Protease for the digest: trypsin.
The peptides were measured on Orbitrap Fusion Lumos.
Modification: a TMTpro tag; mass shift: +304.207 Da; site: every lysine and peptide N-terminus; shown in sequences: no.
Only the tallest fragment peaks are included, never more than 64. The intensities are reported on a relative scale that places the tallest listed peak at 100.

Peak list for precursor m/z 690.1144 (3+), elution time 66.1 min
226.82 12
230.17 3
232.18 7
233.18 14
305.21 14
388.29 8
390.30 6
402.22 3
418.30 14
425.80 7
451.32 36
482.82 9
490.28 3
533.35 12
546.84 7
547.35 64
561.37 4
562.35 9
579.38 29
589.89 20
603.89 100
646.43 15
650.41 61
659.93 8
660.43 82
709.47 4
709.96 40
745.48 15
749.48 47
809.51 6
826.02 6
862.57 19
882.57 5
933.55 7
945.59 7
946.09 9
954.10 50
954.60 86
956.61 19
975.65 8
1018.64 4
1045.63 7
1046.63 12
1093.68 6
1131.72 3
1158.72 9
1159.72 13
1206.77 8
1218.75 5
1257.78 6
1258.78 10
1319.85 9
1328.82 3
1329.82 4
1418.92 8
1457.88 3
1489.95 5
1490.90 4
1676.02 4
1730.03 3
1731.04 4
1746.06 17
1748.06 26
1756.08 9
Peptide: LKNELIVAQK, high
Molecular formula: C76[13C]21H169N17[15N]6O24
Precursor mass error: -1.1 ppm
Explained intensity: 58%
Precursor neutral mass: 2067.321 Da
Labelled peaks:
ion	m/z
y1	451.32
y2	579.38
y3	650.41
y4	749.48
y5	862.57
y6	975.65
y9^2+	826.02
b1	418.30
b2^2+	425.80
b3^2+	482.82
b4	1093.68
b4^2+	547.35
b5	1206.77
b5^2+	603.89
b6	1319.85
b6^2+	660.43
b7	1418.92
b7^2+	709.96
b8	1489.95
b8^2+	745.48
b9^2+	809.51
y2-H2O	561.37
y2-NH3	562.35
a1	390.30
intact tag	305.21